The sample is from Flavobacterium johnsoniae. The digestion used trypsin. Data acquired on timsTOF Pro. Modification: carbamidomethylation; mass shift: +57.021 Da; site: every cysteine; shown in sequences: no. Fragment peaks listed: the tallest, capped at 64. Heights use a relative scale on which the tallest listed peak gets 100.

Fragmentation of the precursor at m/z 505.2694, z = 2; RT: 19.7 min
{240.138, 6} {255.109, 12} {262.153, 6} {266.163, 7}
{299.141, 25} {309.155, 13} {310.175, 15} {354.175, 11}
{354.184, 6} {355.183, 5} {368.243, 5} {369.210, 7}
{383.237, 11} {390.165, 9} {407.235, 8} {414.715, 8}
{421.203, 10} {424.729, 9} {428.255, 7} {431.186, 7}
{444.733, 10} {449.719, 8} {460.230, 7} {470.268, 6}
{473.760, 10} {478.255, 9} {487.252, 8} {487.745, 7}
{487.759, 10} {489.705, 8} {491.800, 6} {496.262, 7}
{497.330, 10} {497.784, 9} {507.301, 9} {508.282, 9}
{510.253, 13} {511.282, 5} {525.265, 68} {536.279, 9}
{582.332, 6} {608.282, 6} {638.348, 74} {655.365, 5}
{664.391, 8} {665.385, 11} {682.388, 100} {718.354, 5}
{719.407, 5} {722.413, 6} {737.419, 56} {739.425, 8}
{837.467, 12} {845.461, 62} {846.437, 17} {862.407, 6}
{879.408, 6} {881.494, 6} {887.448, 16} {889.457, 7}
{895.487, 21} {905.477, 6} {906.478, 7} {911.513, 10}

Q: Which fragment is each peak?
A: 255.11 [b3-H2O], 310.18 [y2], 354.18 [b4-H2O], 369.21 [y6^2+], 421.20 [y3-NH3], 496.26 [prec-H2O^2+], 525.27 [y4], 638.35 [y5], 719.41 [y6-H2O], 737.42 [y6], 895.49 [y8]

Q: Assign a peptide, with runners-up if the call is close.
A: NGTVISQYK
Confidence in the match: 0.99